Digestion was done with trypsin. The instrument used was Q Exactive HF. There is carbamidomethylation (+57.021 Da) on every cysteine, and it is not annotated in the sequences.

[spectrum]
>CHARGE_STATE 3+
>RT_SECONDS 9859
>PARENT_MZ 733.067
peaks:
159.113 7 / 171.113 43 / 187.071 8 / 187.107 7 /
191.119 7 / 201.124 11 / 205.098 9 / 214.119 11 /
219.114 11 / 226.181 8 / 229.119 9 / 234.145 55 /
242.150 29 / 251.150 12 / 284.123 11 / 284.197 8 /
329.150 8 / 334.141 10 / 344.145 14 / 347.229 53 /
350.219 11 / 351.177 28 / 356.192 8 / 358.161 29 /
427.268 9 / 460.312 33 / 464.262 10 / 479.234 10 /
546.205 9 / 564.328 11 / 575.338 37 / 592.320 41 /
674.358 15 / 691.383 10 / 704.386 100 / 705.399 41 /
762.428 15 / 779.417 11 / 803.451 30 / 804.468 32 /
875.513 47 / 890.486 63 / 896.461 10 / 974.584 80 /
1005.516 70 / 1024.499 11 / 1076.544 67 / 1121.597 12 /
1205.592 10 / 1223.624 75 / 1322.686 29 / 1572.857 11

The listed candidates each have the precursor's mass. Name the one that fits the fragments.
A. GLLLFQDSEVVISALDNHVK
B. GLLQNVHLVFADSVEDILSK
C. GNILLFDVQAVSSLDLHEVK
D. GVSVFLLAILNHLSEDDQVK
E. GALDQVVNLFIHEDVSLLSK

The answer is B. In terms of matched b and y ions, the counts are 2 for A, 16 for B, 1 for C, 0 for D and 5 for E.

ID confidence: 0.99
Peak annotations: 234.145 -> y2, 347.229 -> y3, 460.312 -> y4, 575.338 -> y5, 704.386 -> y6, 803.451 -> y7, 890.486 -> y8, 1005.516 -> y9, 1076.544 -> y10, 1223.624 -> y11, 1322.686 -> y12, 171.113 -> b2, 284.197 -> b3, 762.428 -> b7, 875.513 -> b8, 974.584 -> b9, 1205.592 -> y11-H2O, 159.113 -> int SV-CO, 187.071 -> int AD, 187.107 -> int SV, 191.119 -> int FA-CO, 201.124 -> int LS, 214.119 -> int NV, 219.114 -> int FA, 229.119 -> int VE, 242.150 -> int LQ, 251.150 -> int HL, 334.141 -> int FAD, 344.145 -> int VED, 350.219 -> int VHL, 351.177 -> int NVH, 356.192 -> int LQN, 358.161 -> int EDI, 464.262 -> int NVHL, 479.234 -> int QNVH